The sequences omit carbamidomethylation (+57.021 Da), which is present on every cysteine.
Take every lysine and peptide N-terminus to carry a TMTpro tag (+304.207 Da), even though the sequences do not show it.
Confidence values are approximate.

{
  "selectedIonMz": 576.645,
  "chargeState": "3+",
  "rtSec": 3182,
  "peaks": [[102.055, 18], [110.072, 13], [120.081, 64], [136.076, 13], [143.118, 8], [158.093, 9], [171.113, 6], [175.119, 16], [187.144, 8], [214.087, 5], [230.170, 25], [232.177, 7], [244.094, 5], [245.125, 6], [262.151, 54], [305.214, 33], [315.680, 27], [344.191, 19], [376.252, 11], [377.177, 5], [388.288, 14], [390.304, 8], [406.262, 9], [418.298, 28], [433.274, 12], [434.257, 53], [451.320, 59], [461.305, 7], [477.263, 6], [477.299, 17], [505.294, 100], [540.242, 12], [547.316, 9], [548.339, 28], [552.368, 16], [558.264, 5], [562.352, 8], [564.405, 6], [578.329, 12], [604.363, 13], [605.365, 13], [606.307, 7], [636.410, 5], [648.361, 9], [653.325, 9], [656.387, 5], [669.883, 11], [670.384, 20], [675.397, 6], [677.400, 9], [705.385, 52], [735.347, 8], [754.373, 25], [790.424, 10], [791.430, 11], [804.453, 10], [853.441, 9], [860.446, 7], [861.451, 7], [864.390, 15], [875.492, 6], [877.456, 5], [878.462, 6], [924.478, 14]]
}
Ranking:
* AGNTGVAVTLYDSR (99%)
Modified residues: only the fixed ones
Chemical formula: C68[13C]7H123N19[15N]2O25
Calculated mass: 1726.9175 Da
Explained intensity: 30%
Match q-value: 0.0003
Peak annotations:
136.076 imm(Y)
158.093 y_1-NH3
175.119 y_1
245.125 y_2-NH3
262.151 y_2
305.214 cleaved tag
376.252 b_1
377.177 y_3
433.274 b_2
540.242 y_4
547.316 b_3
648.361 b_4
653.325 y_5
705.385 b_5
754.373 y_6
804.453 b_6
853.441 y_7
875.492 b_7
924.478 y_8

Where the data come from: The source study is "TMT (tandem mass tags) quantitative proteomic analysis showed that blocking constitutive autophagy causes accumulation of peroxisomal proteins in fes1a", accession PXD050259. The sample was sourced from Arabidopsis thaliana. The sample: material: seedlings; medium: MS solid medium. The digestion used trypsin. Data were collected with HCD fragmentation on Q Exactive HF.